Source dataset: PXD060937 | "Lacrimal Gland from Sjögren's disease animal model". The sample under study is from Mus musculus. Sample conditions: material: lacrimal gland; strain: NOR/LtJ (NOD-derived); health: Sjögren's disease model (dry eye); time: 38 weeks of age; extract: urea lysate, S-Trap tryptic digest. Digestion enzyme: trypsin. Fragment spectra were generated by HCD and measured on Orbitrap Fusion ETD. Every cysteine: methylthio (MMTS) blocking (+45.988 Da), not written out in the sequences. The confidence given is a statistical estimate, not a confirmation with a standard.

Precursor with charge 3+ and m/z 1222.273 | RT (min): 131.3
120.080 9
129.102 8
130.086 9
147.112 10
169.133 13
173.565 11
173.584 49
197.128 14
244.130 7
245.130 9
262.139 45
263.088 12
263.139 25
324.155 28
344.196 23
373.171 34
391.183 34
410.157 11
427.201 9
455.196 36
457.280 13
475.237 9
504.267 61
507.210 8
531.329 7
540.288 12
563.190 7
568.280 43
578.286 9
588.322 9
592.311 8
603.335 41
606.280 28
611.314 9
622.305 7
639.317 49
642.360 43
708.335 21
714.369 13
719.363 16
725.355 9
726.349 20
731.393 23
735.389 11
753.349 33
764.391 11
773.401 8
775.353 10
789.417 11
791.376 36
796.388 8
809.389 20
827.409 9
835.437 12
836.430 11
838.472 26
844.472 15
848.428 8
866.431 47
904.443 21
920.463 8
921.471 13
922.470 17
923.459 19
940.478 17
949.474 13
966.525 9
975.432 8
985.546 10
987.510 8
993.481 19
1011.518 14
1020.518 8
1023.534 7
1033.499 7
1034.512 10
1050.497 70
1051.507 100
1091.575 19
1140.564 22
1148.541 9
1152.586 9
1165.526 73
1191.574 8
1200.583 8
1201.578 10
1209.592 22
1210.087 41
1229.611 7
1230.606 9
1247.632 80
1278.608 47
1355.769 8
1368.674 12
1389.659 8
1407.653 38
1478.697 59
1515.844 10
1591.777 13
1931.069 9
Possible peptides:
1. MMFPVFLGQPVPPEMLASTLAELDGCLQVLEDK: 90%
Molecular formula: C164H262N36O48S5; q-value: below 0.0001; Observed mass: 3663.797 Da; Order taken from the database: P10-V11, P12-T19
Peak assignments: immonium F (120.080), y1-H2O (129.102), y1-NH3 (130.086), y1 (147.112), internal PV-CO (169.133), internal PV (197.128), y2-H2O (244.130), internal FP (245.130), y2 (262.139), b2 (263.088), internal PPE (324.155), internal FPV (344.196), y3-H2O (373.171), y3 (391.183), b3 (410.157), internal PPEM (455.196), internal PVFL (457.280), internal MFPV (475.237), y4 (504.267), b4 (507.210), internal PPEML (568.280), a5 (578.286), y5 (603.335), b5 (606.280), internal PPEMLA (639.317), internal PVFLGQ (642.360), y6-NH3 (714.369), a6 (725.355), y6 (731.393), b6 (753.349), y14 2+ (796.388), y7 (844.472), b7-H2O (848.428), b7 (866.431), b8 (923.459), y8 (993.481), b9-H2O (1033.499), y9 (1050.497), b9 (1051.507), y10 (1165.526), y22-H2O 2+ (1200.583), y22 2+ (1209.592), y22 2+ iso1 (1210.087), b11-H2O (1229.611), b11-NH3 (1230.606), b11 (1247.632), y11 (1278.608), y12 (1407.653), y13 (1478.697), y14 (1591.777)